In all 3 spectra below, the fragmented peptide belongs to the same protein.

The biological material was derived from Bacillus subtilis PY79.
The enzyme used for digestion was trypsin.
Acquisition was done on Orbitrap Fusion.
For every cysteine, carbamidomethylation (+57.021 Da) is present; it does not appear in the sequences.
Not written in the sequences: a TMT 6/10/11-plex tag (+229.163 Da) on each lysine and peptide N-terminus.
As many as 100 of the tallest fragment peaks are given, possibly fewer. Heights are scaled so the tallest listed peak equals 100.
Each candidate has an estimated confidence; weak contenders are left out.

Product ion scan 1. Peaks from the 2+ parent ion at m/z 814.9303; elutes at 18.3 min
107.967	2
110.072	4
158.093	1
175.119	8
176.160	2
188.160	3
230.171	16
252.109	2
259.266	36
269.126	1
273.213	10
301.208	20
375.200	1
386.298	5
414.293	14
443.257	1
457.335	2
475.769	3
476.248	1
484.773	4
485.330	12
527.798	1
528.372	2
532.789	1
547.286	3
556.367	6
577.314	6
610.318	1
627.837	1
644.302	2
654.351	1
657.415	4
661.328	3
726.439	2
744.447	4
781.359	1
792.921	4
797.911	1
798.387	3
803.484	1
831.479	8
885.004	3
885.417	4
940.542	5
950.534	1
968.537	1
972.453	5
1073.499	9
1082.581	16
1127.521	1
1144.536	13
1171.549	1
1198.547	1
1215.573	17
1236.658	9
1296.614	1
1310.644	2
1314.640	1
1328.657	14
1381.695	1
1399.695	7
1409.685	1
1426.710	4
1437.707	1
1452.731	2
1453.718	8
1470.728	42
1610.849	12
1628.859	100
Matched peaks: y1 at 175.119 | y3 at 375.200 | y4 at 476.248 | y5 at 547.286 | y6 at 661.328 | y7 at 798.387 | y8 at 885.417 | y9 at 972.453 | y10 at 1073.499 | y11 at 1144.536 | y12 at 1215.573 | y13 at 1328.657 | b1 at 301.208 | b2 at 414.293 | b3 at 485.330 | b4 at 556.367 | b5 at 657.415 | b6 at 744.447 | b7 at 831.479 | b8 at 968.537 | b8^2 at 484.773 | b9 at 1082.581 | b10^2 at 577.314 | b11^2 at 627.837 | y1-NH3 at 158.093 | y6-NH3 at 644.302 | y7-NH3 at 781.359 | y12-NH3 at 1198.547 | y13-H2O at 1310.644 | b6-H2O at 726.439 | b8-H2O at 950.534 | b8-H2O^2 at 475.769 | b9-H2O^2 at 532.789 | b11-H2O at 1236.658 | b12-H2O^2 at 654.351 | a1 at 273.213 | a2 at 386.298 | a3 at 457.335 | a4 at 528.372 | a7 at 803.484 | a8 at 940.542 | precursor at 1628.859 | internal HN at 252.109 | imm(H) at 110.072 | cleaved tag at 230.171
Match: ALAATSSHNATAER
ID confidence: 99%
Alternatives: none close

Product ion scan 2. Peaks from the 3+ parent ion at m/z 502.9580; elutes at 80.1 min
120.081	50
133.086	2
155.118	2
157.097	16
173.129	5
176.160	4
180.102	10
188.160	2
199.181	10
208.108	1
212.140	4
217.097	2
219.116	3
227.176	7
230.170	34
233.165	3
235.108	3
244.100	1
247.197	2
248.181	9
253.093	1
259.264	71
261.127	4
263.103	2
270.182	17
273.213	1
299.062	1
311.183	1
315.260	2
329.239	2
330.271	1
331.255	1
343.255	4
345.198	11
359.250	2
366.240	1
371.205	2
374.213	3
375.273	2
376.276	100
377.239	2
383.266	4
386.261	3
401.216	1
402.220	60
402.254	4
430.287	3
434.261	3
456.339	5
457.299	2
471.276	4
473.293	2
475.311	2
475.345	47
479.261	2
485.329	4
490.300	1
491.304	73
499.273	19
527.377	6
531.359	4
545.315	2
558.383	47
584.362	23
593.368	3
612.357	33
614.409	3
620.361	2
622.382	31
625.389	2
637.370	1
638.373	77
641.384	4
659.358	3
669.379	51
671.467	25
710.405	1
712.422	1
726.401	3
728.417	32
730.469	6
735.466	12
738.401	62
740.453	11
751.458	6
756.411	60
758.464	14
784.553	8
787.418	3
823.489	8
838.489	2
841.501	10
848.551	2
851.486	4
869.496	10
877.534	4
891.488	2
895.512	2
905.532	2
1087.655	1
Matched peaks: y1 at 376.276 | y2 at 491.304 | y3 at 638.373 | y4 at 751.458 | y5 at 838.489 | y6 at 895.512 | b1 at 345.198 | b2 at 402.220 | b3 at 499.273 | b4 at 612.357 | b5 at 669.379 | b6 at 756.411 | b7 at 869.496 | y1-NH3 at 359.250 | y2-H2O at 473.293 | y3-H2O at 620.361 | b6-H2O at 738.401 | b7-H2O at 851.486 | a3 at 471.276 | a4 at 584.362 | a5 at 641.384 | a6 at 728.417 | a7 at 841.501 | internal FD-CO at 235.108 | internal FD at 263.103 | imm(F) at 120.081 | cleaved tag at 230.170
Match: DGPLGSLFDK
ID confidence: 99%
Alternatives: none close

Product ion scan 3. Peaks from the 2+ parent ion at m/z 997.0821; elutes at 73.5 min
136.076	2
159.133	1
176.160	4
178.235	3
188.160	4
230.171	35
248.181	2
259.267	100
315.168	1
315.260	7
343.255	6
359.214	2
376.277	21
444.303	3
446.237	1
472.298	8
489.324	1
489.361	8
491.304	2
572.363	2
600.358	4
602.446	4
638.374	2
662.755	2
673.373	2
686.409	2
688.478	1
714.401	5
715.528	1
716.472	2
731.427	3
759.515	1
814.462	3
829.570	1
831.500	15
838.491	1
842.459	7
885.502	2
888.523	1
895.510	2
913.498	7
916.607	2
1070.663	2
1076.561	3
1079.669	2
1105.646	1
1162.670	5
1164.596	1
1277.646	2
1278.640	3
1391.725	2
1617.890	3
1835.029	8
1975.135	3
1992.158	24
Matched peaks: y1 at 376.277 | y2 at 491.304 | y3 at 638.374 | y5 at 838.491 | y6 at 895.510 | y8 at 1105.646 | y9 at 1162.670 | b1 at 359.214 | b2 at 716.472 | b3 at 831.500 | b4 at 888.523 | b11 at 1617.890 | a2 at 688.478 | cleaved tag at 230.171
Match: EKDGPLGSLFDK
ID confidence: 99%
Alternatives: none close
Likely also present: LEQNQAYSNLLLK/2 at m/z 996.58, with b2 at 472.298 | y2 at 489.361 | b3 at 600.358 | y3 at 602.446 | b4 at 714.401 | y4 at 715.528 | y5 at 829.570 | b5 at 842.459 | b6 at 913.498 | y6 at 916.607 | b7 at 1076.561 | y7 at 1079.669

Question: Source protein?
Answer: Stage V sporulation protein AD (spoVAD, P40869).

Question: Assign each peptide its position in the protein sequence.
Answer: EKDGPLGSLFDK (28-39), DGPLGSLFDK (30-39), ALAATSSHNATAER (132-145).

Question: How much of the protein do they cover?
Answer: 26 of the 338 residues, or 8%.